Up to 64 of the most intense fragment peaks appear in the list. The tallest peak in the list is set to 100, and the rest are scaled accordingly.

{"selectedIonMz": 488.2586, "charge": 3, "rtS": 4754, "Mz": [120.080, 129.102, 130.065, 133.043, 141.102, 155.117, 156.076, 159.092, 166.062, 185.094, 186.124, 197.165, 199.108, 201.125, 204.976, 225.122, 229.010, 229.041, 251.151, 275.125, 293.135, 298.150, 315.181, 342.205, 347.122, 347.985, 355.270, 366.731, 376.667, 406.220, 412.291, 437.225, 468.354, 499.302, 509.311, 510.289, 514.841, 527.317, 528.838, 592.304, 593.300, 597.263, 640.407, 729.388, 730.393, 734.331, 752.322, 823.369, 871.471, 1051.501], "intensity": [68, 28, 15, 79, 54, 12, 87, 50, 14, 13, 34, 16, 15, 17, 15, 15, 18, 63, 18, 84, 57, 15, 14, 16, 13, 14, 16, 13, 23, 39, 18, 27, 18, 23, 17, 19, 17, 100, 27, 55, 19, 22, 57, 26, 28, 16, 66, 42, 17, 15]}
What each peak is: y(1) (156.076), y(2) (293.135), y(3) (406.220), y(4) (592.304), y(5) (752.322), y(5)++ (376.667), y(6) (823.369), b(1) (186.124), b(3) (412.291), b(4) (527.317), b(5) (640.407), b(7) (871.471), y(2)-H2O (275.125), b(2)-H2O++ (141.102), b(4)-H2O (509.311), b(4)-NH3 (510.289), internal IH (251.151), internal LLD (342.205), internal C(cam)WIH (597.263), immonium C(cam) (133.043), immonium W (159.092)
Putative peptide: (cam)-KLLDIAC(cam)WIHH, moderate, 80%; else K(cam)LLDIAC(cam)WIHH, very weak, 5%
Taxon: Homo sapiens

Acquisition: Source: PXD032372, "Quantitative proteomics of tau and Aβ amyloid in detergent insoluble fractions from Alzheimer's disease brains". Origin (species): Homo sapiens. The protease here was Lys-N. Mass spectrometer Orbitrap Eclipse, fragmentation HCD.